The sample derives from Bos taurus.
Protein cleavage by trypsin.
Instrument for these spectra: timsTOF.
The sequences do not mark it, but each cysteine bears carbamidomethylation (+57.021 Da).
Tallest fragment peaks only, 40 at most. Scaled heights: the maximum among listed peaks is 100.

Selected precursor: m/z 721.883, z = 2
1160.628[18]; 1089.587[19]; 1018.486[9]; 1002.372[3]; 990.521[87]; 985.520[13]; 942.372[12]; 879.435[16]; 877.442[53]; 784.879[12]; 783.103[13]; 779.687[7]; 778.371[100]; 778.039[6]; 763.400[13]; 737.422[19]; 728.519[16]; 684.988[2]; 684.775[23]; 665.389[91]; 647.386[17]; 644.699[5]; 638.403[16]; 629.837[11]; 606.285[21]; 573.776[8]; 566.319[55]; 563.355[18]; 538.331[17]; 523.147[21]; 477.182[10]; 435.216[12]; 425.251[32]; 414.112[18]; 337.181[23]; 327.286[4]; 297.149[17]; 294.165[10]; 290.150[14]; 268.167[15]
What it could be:
1. GAGPAVLVPEQGGYK (confidence 0.90)
Elemental formula: C65H103N17O20
Calculated mass: 1441.7565 Da
Matched intensity: 54%
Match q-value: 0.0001
Assigned peaks: [(778.371, "y7"), (877.442, "y8"), (990.521, "y9"), (1089.587, "y10"), (1160.628, "y11"), (566.319, "b7"), (665.389, "b8"), (647.386, "b8-H2O"), (538.331, "a7"), (268.167, "internal-PAV")]